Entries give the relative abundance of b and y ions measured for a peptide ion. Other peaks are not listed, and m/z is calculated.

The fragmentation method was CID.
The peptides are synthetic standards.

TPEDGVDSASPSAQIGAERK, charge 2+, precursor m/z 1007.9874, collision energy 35
m/z=303.214 | ab=40 | ann=y2
m/z=328.150 | ab=20 | ann=b3
m/z=432.257 | ab=80 | ann=y3
m/z=443.177 | ab=100 | ann=b4
m/z=500.199 | ab=20 | ann=b5
m/z=503.294 | ab=30 | ann=y4
m/z=560.315 | ab=210 | ann=y5
m/z=599.267 | ab=60 | ann=b6
m/z=651.344 | ab=110 | ann=y13 2+
m/z=673.399 | ab=140 | ann=y6
m/z=708.857 | ab=20 | ann=y14 2+
m/z=714.294 | ab=380 | ann=b7
m/z=786.902 | ab=1000 | ann=y16 2+
m/z=801.326 | ab=140 | ann=b8
m/z=844.416 | ab=400 | ann=y17 2+
m/z=872.363 | ab=120 | ann=b9
m/z=908.937 | ab=410 | ann=y18 2+
m/z=934.935 | ab=130 | ann=b19 2+
m/z=957.464 | ab=130 | ann=y19 2+
m/z=959.395 | ab=140 | ann=b10
m/z=1056.580 | ab=840 | ann=y10
m/z=1143.612 | ab=490 | ann=y11
m/z=1214.649 | ab=180 | ann=y12
m/z=1301.681 | ab=750 | ann=y13
m/z=1342.576 | ab=40 | ann=b14
m/z=1416.708 | ab=280 | ann=y14
m/z=1455.660 | ab=50 | ann=b15
m/z=1515.776 | ab=30 | ann=y15
m/z=1572.798 | ab=120 | ann=y16
m/z=1583.718 | ab=10 | ann=b17
m/z=1687.825 | ab=30 | ann=y17
m/z=1712.761 | ab=30 | ann=b18
m/z=1816.867 | ab=10 | ann=y18

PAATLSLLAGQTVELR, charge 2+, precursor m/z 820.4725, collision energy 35
m/z=288.203 | ab=60 | ann=y2
m/z=341.182 | ab=20 | ann=b4
m/z=417.246 | ab=140 | ann=y3
m/z=437.243 | ab=20 | ann=y8 2+
m/z=454.266 | ab=50 | ann=b5
m/z=516.314 | ab=70 | ann=y4
m/z=541.298 | ab=50 | ann=b6
m/z=617.362 | ab=160 | ann=y5
m/z=650.385 | ab=20 | ann=y12 2+
m/z=654.382 | ab=80 | ann=b7
m/z=700.909 | ab=10 | ann=y13 2+
m/z=736.428 | ab=30 | ann=y14 2+
m/z=745.420 | ab=170 | ann=y6
m/z=767.466 | ab=210 | ann=b8
m/z=771.946 | ab=20 | ann=y15 2+
m/z=802.442 | ab=1000 | ann=y7
m/z=838.503 | ab=140 | ann=b9
m/z=873.479 | ab=550 | ann=y8
m/z=895.525 | ab=60 | ann=b10
m/z=986.563 | ab=340 | ann=y9
m/z=1023.583 | ab=90 | ann=b11
m/z=1099.647 | ab=100 | ann=y10
m/z=1124.631 | ab=50 | ann=b12
m/z=1186.679 | ab=200 | ann=y11
m/z=1223.699 | ab=60 | ann=b13
m/z=1299.763 | ab=30 | ann=y12
m/z=1352.742 | ab=50 | ann=b14
m/z=1400.811 | ab=20 | ann=y13
m/z=1465.826 | ab=50 | ann=b15

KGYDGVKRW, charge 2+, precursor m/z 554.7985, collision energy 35
m/z=186.124 | ab=14 | ann=b2
m/z=205.097 | ab=14 | ann=y1
m/z=323.195 | ab=85 | ann=y5 2+
m/z=349.187 | ab=56 | ann=b3
m/z=361.198 | ab=141 | ann=y2
m/z=374.703 | ab=14 | ann=b7 2+
m/z=380.709 | ab=70 | ann=y6 2+
m/z=452.754 | ab=549 | ann=b8 2+
m/z=462.240 | ab=338 | ann=y7 2+
m/z=464.214 | ab=563 | ann=b4
m/z=489.293 | ab=197 | ann=y3
m/z=490.751 | ab=803 | ann=y8 2+
m/z=521.235 | ab=28 | ann=b5
m/z=588.362 | ab=56 | ann=y4
m/z=620.304 | ab=56 | ann=b6
m/z=645.383 | ab=1000 | ann=y5
m/z=748.399 | ab=99 | ann=b7
m/z=760.410 | ab=239 | ann=y6
m/z=904.500 | ab=14 | ann=b8
m/z=923.473 | ab=155 | ann=y7
m/z=980.495 | ab=493 | ann=y8

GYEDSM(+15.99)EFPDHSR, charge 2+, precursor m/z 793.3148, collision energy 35
m/z=262.151 | ab=40 | ann=y2
m/z=350.135 | ab=20 | ann=b3
m/z=399.210 | ab=200 | ann=y3
m/z=465.162 | ab=30 | ann=b4
m/z=514.237 | ab=50 | ann=y4
m/z=552.194 | ab=40 | ann=b5
m/z=561.238 | ab=180 | ann=y9 2+
m/z=611.290 | ab=1000 | ann=y5
m/z=618.751 | ab=150 | ann=y10 2+
m/z=683.272 | ab=120 | ann=y11 2+
m/z=699.229 | ab=20 | ann=b6
m/z=758.358 | ab=350 | ann=y6
m/z=764.804 | ab=30 | ann=y12 2+
m/z=828.272 | ab=60 | ann=b7
m/z=887.401 | ab=180 | ann=y7
m/z=975.340 | ab=190 | ann=b8
m/z=1034.436 | ab=70 | ann=y8
m/z=1072.393 | ab=10 | ann=b9
m/z=1121.468 | ab=100 | ann=y9
m/z=1187.420 | ab=40 | ann=b10
m/z=1236.495 | ab=60 | ann=y10
m/z=1324.479 | ab=70 | ann=b11
m/z=1365.538 | ab=10 | ann=y11
m/z=1411.511 | ab=30 | ann=b12

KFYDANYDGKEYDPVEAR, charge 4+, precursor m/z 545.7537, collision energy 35
m/z=175.119 | ab=10 | ann=y1
m/z=246.156 | ab=80 | ann=y2
m/z=276.171 | ab=10 | ann=b2
m/z=277.634 | ab=10 | ann=b4 2+
m/z=286.164 | ab=660 | ann=y5 2+
m/z=313.153 | ab=20 | ann=b5 2+
m/z=343.677 | ab=50 | ann=y6 2+
m/z=370.174 | ab=60 | ann=b6 2+
m/z=375.199 | ab=620 | ann=y3
m/z=426.870 | ab=30 | ann=y11 3+
m/z=439.234 | ab=30 | ann=b3
m/z=451.706 | ab=190 | ann=b7 2+
m/z=474.267 | ab=100 | ann=y4
m/z=481.225 | ab=160 | ann=y12 3+
m/z=489.730 | ab=20 | ann=y8 2+
m/z=509.219 | ab=110 | ann=b8 2+
m/z=519.239 | ab=90 | ann=y13 3+
m/z=537.730 | ab=320 | ann=b9 2+
m/z=554.261 | ab=40 | ann=b4
m/z=569.583 | ab=330 | ann=b14 3+
m/z=571.320 | ab=300 | ann=y5
m/z=581.260 | ab=20 | ann=y15 3+
m/z=582.288 | ab=220 | ann=y10 2+
m/z=602.605 | ab=230 | ann=b15 3+
m/z=625.298 | ab=90 | ann=b5
m/z=639.802 | ab=630 | ann=y11 2+
m/z=645.620 | ab=30 | ann=b16 3+
m/z=666.299 | ab=60 | ann=b11 2+
m/z=669.299 | ab=10 | ann=b17 3+
m/z=684.638 | ab=30 | ann=y17 3+
m/z=686.347 | ab=20 | ann=y6
m/z=721.333 | ab=210 | ann=y12 2+
m/z=739.341 | ab=200 | ann=b6
m/z=747.830 | ab=40 | ann=b12 2+
m/z=778.355 | ab=30 | ann=y13 2+
m/z=805.344 | ab=1000 | ann=b13 2+
m/z=853.870 | ab=350 | ann=b14 2+
m/z=871.387 | ab=20 | ann=y15 2+
m/z=902.404 | ab=20 | ann=b7
m/z=903.404 | ab=30 | ann=b15 2+

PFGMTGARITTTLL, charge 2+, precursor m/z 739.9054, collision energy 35
m/z=245.128 | ab=100 | ann=b2
m/z=302.150 | ab=100 | ann=b3
m/z=346.234 | ab=17 | ann=y3
m/z=409.703 | ab=283 | ann=b8 2+
m/z=433.190 | ab=67 | ann=b4
m/z=444.779 | ab=17 | ann=y8 2+
m/z=447.281 | ab=67 | ann=y4
m/z=466.245 | ab=83 | ann=b9 2+
m/z=473.290 | ab=17 | ann=y9 2+
m/z=516.768 | ab=133 | ann=b10 2+
m/z=523.814 | ab=17 | ann=y10 2+
m/z=534.238 | ab=733 | ann=b5
m/z=548.329 | ab=33 | ann=y5
m/z=567.292 | ab=183 | ann=b11 2+
m/z=589.334 | ab=133 | ann=y11 2+
m/z=591.260 | ab=133 | ann=b6
m/z=617.845 | ab=500 | ann=y12 2+
m/z=661.413 | ab=150 | ann=y6
m/z=662.297 | ab=83 | ann=b7
m/z=674.358 | ab=1000 | ann=b13 2+
m/z=691.379 | ab=133 | ann=y13 2+
m/z=817.514 | ab=83 | ann=y7
m/z=818.398 | ab=167 | ann=b8
m/z=888.551 | ab=67 | ann=y8
m/z=931.482 | ab=233 | ann=b9
m/z=945.573 | ab=167 | ann=y9
m/z=1032.530 | ab=267 | ann=b10
m/z=1046.620 | ab=217 | ann=y10
m/z=1133.577 | ab=133 | ann=b11
m/z=1177.661 | ab=33 | ann=y11
m/z=1234.625 | ab=250 | ann=b12
m/z=1347.709 | ab=33 | ann=b13

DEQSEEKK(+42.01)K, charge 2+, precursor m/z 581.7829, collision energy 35
m/z=245.077 | ab=170 | ann=b2
m/z=317.218 | ab=340 | ann=y2
m/z=373.135 | ab=90 | ann=b3
m/z=423.677 | ab=30 | ann=b7 2+
m/z=445.313 | ab=490 | ann=y3
m/z=459.748 | ab=240 | ann=y7 2+
m/z=460.167 | ab=40 | ann=b4
m/z=508.730 | ab=120 | ann=b8 2+
m/z=524.269 | ab=1000 | ann=y8 2+
m/z=574.356 | ab=410 | ann=y4
m/z=703.398 | ab=90 | ann=y5
m/z=718.253 | ab=180 | ann=b6
m/z=790.430 | ab=550 | ann=y6
m/z=846.348 | ab=10 | ann=b7
m/z=918.489 | ab=140 | ann=y7
m/z=1016.453 | ab=220 | ann=b8

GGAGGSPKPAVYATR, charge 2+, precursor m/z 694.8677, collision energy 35
m/z=276.167 | ab=20 | ann=y2
m/z=306.659 | ab=10 | ann=b8 2+
m/z=347.204 | ab=30 | ann=y3
m/z=387.162 | ab=30 | ann=b6
m/z=389.216 | ab=10 | ann=y7 2+
m/z=453.264 | ab=10 | ann=y8 2+
m/z=501.790 | ab=70 | ann=y9 2+
m/z=510.267 | ab=170 | ann=y4
m/z=521.769 | ab=10 | ann=b12 2+
m/z=545.306 | ab=90 | ann=y10 2+
m/z=573.817 | ab=30 | ann=y11 2+
m/z=602.328 | ab=150 | ann=y12 2+
m/z=609.336 | ab=50 | ann=y5
m/z=612.310 | ab=40 | ann=b8
m/z=637.846 | ab=70 | ann=y13 2+
m/z=666.357 | ab=50 | ann=y14 2+
m/z=680.373 | ab=100 | ann=y6
m/z=777.425 | ab=990 | ann=y7
m/z=780.400 | ab=10 | ann=b10
m/z=879.468 | ab=70 | ann=b11
m/z=905.520 | ab=70 | ann=y8
m/z=1002.573 | ab=1000 | ann=y9
m/z=1042.532 | ab=30 | ann=b12
m/z=1089.605 | ab=50 | ann=y10
m/z=1113.569 | ab=30 | ann=b13
m/z=1146.627 | ab=30 | ann=y11
m/z=1203.648 | ab=20 | ann=y12
m/z=1214.616 | ab=60 | ann=b14

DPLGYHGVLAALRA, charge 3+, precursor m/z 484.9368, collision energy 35
m/z=213.087 | ab=60 | ann=b2
m/z=215.642 | ab=10 | ann=y4 2+
m/z=246.156 | ab=20 | ann=y2
m/z=251.161 | ab=30 | ann=y5 2+
m/z=307.703 | ab=90 | ann=y6 2+
m/z=326.171 | ab=150 | ann=b3
m/z=342.161 | ab=40 | ann=b6 2+
m/z=357.237 | ab=30 | ann=y7 2+
m/z=359.240 | ab=130 | ann=y3
m/z=370.672 | ab=50 | ann=b7 2+
m/z=383.193 | ab=80 | ann=b4
m/z=420.206 | ab=170 | ann=b8 2+
m/z=430.277 | ab=280 | ann=y4
m/z=454.277 | ab=140 | ann=y9 2+
m/z=476.748 | ab=210 | ann=b9 2+
m/z=501.314 | ab=320 | ann=y5
m/z=512.267 | ab=250 | ann=b10 2+
m/z=535.809 | ab=140 | ann=y10 2+
m/z=546.256 | ab=10 | ann=b5
m/z=547.785 | ab=70 | ann=b11 2+
m/z=564.320 | ab=1000 | ann=y11 2+
m/z=604.327 | ab=10 | ann=b12 2+
m/z=614.398 | ab=190 | ann=y6
m/z=620.862 | ab=280 | ann=y12 2+
m/z=669.388 | ab=20 | ann=y13 2+
m/z=682.378 | ab=30 | ann=b13 2+
m/z=683.315 | ab=40 | ann=b6
m/z=740.336 | ab=30 | ann=b7
m/z=770.488 | ab=30 | ann=y8
m/z=839.405 | ab=90 | ann=b8
m/z=952.489 | ab=30 | ann=b9

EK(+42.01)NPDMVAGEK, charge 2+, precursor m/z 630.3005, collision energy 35
m/z=300.155 | ab=70 | ann=b2
m/z=333.177 | ab=110 | ann=y3
m/z=404.214 | ab=330 | ann=y4
m/z=414.198 | ab=80 | ann=b3
m/z=423.705 | ab=20 | ann=y8 2+
m/z=480.726 | ab=110 | ann=y9 2+
m/z=503.282 | ab=170 | ann=y5
m/z=565.779 | ab=10 | ann=y10 2+
m/z=634.323 | ab=40 | ann=y6
m/z=749.350 | ab=50 | ann=y7
m/z=846.403 | ab=1000 | ann=y8
m/z=856.387 | ab=20 | ann=b7
m/z=927.424 | ab=10 | ann=b8
m/z=960.445 | ab=580 | ann=y9
m/z=1113.488 | ab=10 | ann=b10

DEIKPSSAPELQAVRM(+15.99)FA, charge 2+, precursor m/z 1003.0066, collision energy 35
m/z=358.161 | ab=59 | ann=b3
m/z=540.260 | ab=59 | ann=y4
m/z=584.298 | ab=39 | ann=b11 2+
m/z=639.328 | ab=20 | ann=y5
m/z=710.365 | ab=59 | ann=y6
m/z=760.382 | ab=157 | ann=y14 2+
m/z=811.431 | ab=59 | ann=b15 2+
m/z=824.430 | ab=294 | ann=y15 2+
m/z=828.410 | ab=98 | ann=b8
m/z=838.424 | ab=59 | ann=y7
m/z=880.972 | ab=353 | ann=y16 2+
m/z=884.949 | ab=20 | ann=b16 2+
m/z=945.493 | ab=745 | ann=y17 2+
m/z=951.508 | ab=78 | ann=y8
m/z=958.483 | ab=118 | ann=b17 2+
m/z=1054.505 | ab=39 | ann=b10
m/z=1167.589 | ab=20 | ann=b11
m/z=1177.603 | ab=412 | ann=y10
m/z=1248.641 | ab=98 | ann=y11
m/z=1295.648 | ab=20 | ann=b12
m/z=1335.673 | ab=59 | ann=y12
m/z=1422.705 | ab=39 | ann=y13
m/z=1465.753 | ab=39 | ann=b14
m/z=1519.757 | ab=1000 | ann=y14

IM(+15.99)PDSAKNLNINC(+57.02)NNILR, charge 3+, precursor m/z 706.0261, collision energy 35
m/z=261.127 | ab=50 | ann=b2
m/z=789.404 | ab=10 | ann=y6
m/z=822.436 | ab=20 | ann=y14 2+
m/z=903.447 | ab=30 | ann=y7
m/z=928.476 | ab=1000 | ann=y16 2+

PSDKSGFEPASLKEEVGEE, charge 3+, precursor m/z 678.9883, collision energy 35
m/z=277.103 | ab=20 | ann=y2
m/z=286.637 | ab=30 | ann=b6 2+
m/z=300.119 | ab=10 | ann=b3
m/z=334.124 | ab=60 | ann=y3
m/z=410.190 | ab=30 | ann=y7 2+
m/z=424.693 | ab=90 | ann=b8 2+
m/z=428.214 | ab=30 | ann=b4
m/z=433.193 | ab=50 | ann=y4
m/z=466.732 | ab=20 | ann=y8 2+
m/z=473.219 | ab=60 | ann=b9 2+
m/z=508.738 | ab=100 | ann=b10 2+
m/z=510.248 | ab=40 | ann=y9 2+
m/z=515.246 | ab=30 | ann=b5
m/z=545.767 | ab=30 | ann=y10 2+
m/z=552.254 | ab=100 | ann=b11 2+
m/z=562.235 | ab=50 | ann=y5
m/z=572.267 | ab=80 | ann=b6
m/z=594.293 | ab=320 | ann=y11 2+
m/z=608.796 | ab=210 | ann=b12 2+
m/z=658.814 | ab=190 | ann=y12 2+
m/z=672.843 | ab=20 | ann=b13 2+
m/z=691.278 | ab=30 | ann=y6
m/z=719.336 | ab=60 | ann=b7
m/z=732.349 | ab=60 | ann=y13 2+
m/z=737.365 | ab=80 | ann=b14 2+
m/z=760.859 | ab=90 | ann=y14 2+
m/z=801.886 | ab=270 | ann=b15 2+
m/z=804.375 | ab=60 | ann=y15 2+
m/z=819.373 | ab=170 | ann=y7
m/z=848.378 | ab=240 | ann=b8
m/z=851.420 | ab=800 | ann=b16 2+
m/z=868.423 | ab=60 | ann=y16 2+
m/z=879.931 | ab=290 | ann=b17 2+
m/z=925.936 | ab=70 | ann=y17 2+
m/z=932.457 | ab=50 | ann=y8
m/z=944.452 | ab=1000 | ann=b18 2+
m/z=945.431 | ab=580 | ann=b9
m/z=969.452 | ab=70 | ann=y18 2+
m/z=1016.468 | ab=30 | ann=b10
m/z=1019.489 | ab=80 | ann=y9
m/z=1090.526 | ab=20 | ann=y10
m/z=1187.579 | ab=50 | ann=y11

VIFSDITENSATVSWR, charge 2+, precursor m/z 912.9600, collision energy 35
m/z=360.228 | ab=10 | ann=b3
m/z=361.198 | ab=100 | ann=y2
m/z=448.230 | ab=1000 | ann=y3
m/z=547.299 | ab=210 | ann=y4
m/z=562.287 | ab=80 | ann=b5
m/z=575.778 | ab=10 | ann=y10 2+
m/z=632.320 | ab=10 | ann=y11 2+
m/z=648.346 | ab=290 | ann=y5
m/z=675.371 | ab=150 | ann=b6
m/z=689.833 | ab=40 | ann=y12 2+
m/z=719.383 | ab=190 | ann=y6
m/z=733.350 | ab=20 | ann=y13 2+
m/z=776.419 | ab=90 | ann=b7
m/z=806.416 | ab=340 | ann=y7
m/z=863.426 | ab=90 | ann=y15 2+
m/z=905.461 | ab=10 | ann=b8
m/z=920.458 | ab=220 | ann=y8
m/z=1019.504 | ab=80 | ann=b9
m/z=1049.501 | ab=210 | ann=y9
m/z=1106.536 | ab=110 | ann=b10
m/z=1150.549 | ab=390 | ann=y10
m/z=1177.573 | ab=160 | ann=b11
m/z=1263.633 | ab=90 | ann=y11
m/z=1278.621 | ab=90 | ann=b12
m/z=1377.690 | ab=370 | ann=b13
m/z=1378.660 | ab=230 | ann=y12
m/z=1464.722 | ab=70 | ann=b14
m/z=1465.692 | ab=90 | ann=y13
m/z=1612.760 | ab=20 | ann=y14
m/z=1650.801 | ab=20 | ann=b15